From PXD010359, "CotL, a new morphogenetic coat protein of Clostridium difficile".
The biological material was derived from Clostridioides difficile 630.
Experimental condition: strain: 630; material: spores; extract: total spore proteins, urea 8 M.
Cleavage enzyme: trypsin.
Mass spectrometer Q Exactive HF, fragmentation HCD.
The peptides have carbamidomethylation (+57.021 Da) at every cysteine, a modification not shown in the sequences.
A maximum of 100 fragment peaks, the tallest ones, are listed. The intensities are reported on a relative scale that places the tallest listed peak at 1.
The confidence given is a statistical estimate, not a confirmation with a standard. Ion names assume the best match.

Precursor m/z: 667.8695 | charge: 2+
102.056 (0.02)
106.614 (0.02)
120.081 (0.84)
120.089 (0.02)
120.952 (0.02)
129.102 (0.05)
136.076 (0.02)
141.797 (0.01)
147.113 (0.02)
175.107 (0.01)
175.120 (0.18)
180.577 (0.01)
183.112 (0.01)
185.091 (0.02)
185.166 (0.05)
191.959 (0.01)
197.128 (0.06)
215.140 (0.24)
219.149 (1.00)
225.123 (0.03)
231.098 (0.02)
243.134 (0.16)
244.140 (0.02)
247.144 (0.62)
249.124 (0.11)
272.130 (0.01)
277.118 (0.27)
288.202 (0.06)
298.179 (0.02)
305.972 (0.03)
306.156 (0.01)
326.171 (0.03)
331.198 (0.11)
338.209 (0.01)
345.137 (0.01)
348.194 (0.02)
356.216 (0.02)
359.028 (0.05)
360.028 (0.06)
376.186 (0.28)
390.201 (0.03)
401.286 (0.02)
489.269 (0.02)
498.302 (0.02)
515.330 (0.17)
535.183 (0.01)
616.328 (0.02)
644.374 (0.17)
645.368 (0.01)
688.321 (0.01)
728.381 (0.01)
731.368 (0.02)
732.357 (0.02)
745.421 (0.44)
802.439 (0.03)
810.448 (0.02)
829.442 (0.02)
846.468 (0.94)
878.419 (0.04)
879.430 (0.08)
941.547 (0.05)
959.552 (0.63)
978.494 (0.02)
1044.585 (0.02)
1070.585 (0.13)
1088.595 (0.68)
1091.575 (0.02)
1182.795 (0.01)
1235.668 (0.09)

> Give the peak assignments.
ion	m/z
y1 +R	175.12
y2 +I	288.20
y3 +I	401.29
y4 +N	515.33
y5 +E	644.37
y6 +T	745.42
y7 +T	846.47
y8 +L	959.55
y9 +E	1088.60
y10 +F	1235.67
b2 +VF	247.14
b3 +E	376.19
b4 +L	489.27
y4-NH3	498.30
y7-NH3	829.44
y8-H2O	941.55
y9-H2O	1070.59
a2	219.15
a3	348.19
int(LT-H2O)	197.13
int(LT)	215.14
int(EL-H2O)	225.12
int(TE)	231.10
int(EL)	243.13
int(FE-CO)	249.12
int(FE)	277.12
int(FEL)	390.20
E immonium	102.06
F immonium	120.08

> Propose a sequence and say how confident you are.
VFELTTENIIR
ID confidence: very strong